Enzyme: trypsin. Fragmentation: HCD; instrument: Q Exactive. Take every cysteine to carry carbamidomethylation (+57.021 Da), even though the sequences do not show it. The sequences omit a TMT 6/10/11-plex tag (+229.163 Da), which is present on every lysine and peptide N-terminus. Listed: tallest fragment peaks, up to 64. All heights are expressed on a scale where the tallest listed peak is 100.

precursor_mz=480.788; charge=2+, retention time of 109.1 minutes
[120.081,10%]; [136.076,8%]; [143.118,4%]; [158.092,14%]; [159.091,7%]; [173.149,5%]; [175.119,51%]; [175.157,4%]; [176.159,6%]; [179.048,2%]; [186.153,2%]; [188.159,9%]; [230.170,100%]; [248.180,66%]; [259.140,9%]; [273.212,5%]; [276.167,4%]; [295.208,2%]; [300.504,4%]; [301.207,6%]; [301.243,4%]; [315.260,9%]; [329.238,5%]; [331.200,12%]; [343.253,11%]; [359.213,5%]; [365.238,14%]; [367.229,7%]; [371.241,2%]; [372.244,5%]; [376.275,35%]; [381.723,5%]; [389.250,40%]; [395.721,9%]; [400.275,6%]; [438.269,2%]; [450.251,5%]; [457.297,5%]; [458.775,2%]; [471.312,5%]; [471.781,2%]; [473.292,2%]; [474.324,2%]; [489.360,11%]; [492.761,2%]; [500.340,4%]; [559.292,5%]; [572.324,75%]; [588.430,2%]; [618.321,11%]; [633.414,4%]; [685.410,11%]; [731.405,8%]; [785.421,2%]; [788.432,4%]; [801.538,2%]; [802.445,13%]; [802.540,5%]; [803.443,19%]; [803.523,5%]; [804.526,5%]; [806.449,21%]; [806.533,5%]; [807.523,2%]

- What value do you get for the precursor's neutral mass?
  It is 959.561 Da, since (m/z − 1.00728) × 2 gives that value.

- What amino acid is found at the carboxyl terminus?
  Arginine (R).

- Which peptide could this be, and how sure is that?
  LGGDLTR, probability 0.99

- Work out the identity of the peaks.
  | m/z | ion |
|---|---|
| 158.092 | y1-17 |
| 175.119 | y1 |
| 230.170 | tag ion |
| 259.140 | y2-17 |
| 276.167 | y2 |
| 315.260 | a1 |
| 343.253 | b1 |
| 371.241 | y3-18 |
| 389.250 | y3 |
| 400.275 | b2 |
| 457.297 | b3 |
| 471.781 | precursor-18^2 |
| 572.324 | b4 |
| 618.321 | y6 |
| 685.410 | b5 |

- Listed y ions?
  y1, y2, y3 and y6.

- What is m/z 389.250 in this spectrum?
  m/z 389.250: y3, the last 3 residues (LTR), charge 1+.

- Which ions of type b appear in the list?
  b1, b2, b3, b4 and b5.

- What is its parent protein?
  ATPase MORC2 (MORC2, Q9Y6X9), residues 320 to 326.